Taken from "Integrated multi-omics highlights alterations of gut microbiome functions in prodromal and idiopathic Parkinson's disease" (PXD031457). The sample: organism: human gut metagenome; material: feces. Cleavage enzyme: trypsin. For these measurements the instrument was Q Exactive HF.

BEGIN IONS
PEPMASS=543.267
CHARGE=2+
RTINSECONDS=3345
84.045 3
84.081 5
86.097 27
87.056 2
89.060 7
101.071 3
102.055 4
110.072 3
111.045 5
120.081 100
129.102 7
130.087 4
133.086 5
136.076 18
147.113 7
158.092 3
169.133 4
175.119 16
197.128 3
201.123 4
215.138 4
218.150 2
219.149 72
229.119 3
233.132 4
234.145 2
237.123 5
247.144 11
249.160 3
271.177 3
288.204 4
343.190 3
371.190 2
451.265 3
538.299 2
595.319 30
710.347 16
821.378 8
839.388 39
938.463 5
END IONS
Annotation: 175.119 -> y1 +R, 288.204 -> y2 +L, 451.265 -> y3 +Y, 538.299 -> y4 +S, 595.319 -> y5 +G, 710.347 -> y6 +D, 839.388 -> y7 +E, 938.463 -> y8 +V, 247.144 -> b2 +FV, 158.092 -> y1-NH3, 271.177 -> y2-NH3, 821.378 -> y7-H2O, 219.149 -> a2, 201.123 -> int(VE-CO), 229.119 -> int(VE), 84.045 -> imm(E-H2O), 86.097 -> imm(L/I), 102.055 -> imm(E), 120.081 -> imm(F), 136.076 -> imm(Y)
Top candidate: FVEDGSYLR
ID confidence: 50%
Could also be: FVEDGSYIR (50%)